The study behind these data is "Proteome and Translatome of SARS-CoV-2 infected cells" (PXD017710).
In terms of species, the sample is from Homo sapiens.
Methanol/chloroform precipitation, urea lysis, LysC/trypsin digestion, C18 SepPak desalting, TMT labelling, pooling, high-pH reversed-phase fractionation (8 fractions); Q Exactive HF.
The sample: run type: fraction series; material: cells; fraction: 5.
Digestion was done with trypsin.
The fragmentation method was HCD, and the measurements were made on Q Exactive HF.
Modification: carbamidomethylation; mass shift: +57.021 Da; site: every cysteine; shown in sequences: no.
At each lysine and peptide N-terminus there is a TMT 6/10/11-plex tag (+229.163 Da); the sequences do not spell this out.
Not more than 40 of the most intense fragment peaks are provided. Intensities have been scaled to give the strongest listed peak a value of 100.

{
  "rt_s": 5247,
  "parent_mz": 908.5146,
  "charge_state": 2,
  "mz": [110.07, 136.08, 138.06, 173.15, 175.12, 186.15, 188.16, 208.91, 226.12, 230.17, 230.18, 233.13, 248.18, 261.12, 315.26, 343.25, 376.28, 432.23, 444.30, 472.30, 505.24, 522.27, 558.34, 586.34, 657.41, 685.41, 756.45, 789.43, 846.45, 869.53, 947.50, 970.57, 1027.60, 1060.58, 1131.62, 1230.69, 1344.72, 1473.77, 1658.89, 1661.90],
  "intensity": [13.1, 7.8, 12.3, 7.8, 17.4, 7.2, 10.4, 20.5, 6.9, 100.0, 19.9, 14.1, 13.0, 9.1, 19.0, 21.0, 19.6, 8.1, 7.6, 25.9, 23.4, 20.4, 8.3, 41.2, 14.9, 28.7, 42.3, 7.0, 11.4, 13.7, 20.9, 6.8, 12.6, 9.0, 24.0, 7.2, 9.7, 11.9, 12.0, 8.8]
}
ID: LENVAITGPAVPYSR (confidence 99%)
Chemical formula: C79[13C]4H135N20[15N]O24
Precursor mass error: +2.9 ppm
Backbone bonds with an ion: 10 of 14
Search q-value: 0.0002
Taxon: Homo sapiens
Order not fixed by the main ion series: P9-V11, P12-S14
Interpreted peaks: imm(Y) 136.08, y1 175.12, internal GPA 226.12, intact tag 230.17, internal PY-CO 233.13, internal PY 261.12, a1 315.26, b1 343.25, a2 444.30, b2 472.30, y4-NH3 505.24, y4 522.27, a3 558.34, b3 586.34, a4 657.41, b4 685.41, b5 756.45, y7 789.43, y8 846.45, b6 869.53, y9 947.50, b7 970.57, b8 1027.60, y10 1060.58, y11 1131.62, y12 1230.69, y13 1344.72, y14 1473.77